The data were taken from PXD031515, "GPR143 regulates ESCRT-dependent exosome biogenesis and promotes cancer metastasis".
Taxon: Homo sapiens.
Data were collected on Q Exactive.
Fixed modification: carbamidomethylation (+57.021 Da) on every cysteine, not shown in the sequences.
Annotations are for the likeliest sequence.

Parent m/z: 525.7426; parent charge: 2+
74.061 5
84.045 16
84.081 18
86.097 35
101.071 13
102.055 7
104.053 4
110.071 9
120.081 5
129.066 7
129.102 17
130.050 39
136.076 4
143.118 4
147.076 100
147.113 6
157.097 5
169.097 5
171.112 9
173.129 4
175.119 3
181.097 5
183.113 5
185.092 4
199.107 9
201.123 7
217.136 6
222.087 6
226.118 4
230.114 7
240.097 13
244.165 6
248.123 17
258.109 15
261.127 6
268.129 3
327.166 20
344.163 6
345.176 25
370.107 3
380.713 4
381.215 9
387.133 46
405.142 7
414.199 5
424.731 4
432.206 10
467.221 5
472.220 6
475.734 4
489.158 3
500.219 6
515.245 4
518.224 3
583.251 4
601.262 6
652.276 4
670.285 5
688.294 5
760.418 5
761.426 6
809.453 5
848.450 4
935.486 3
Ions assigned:
y1 147.076
y2 248.123
y3 345.176
y4 432.206
b2 258.109
b3 405.142
b4 518.224
y1-H2O 129.066
y1-NH3 130.050
y3-H2O 327.166
y4-H2O 414.199
y5-H2O 515.245
b2-H2O 240.097
b3-H2O 387.133
b4-H2O 500.219
b5-H2O 601.262
b6-H2O 688.294
a1 102.055
a2 230.114
int(SP-CO) 157.097
int(PT-CO) 171.112
int(PT-H2O) 181.097
int(SP) 185.092
int(PT) 199.107
int(M[+15.9949]L) 261.127
immonium T 74.061
immonium E-H2O 84.045
immonium L/I 86.097
immonium Q 101.071
immonium M 104.053
Peptide: EQM[+15.9949]LTSPTQ
ID confidence: 99%
Lower-ranked matches: none close
PTMs: oxidation on M3 | Precursor error: +0.7 ppm | Protein match: Acylglycerol kinase, mitochondrial (AGK, Q53H12) | Residues: 414-422 | Taxon: Homo sapiens | Measured neutral mass: 1049.471 Da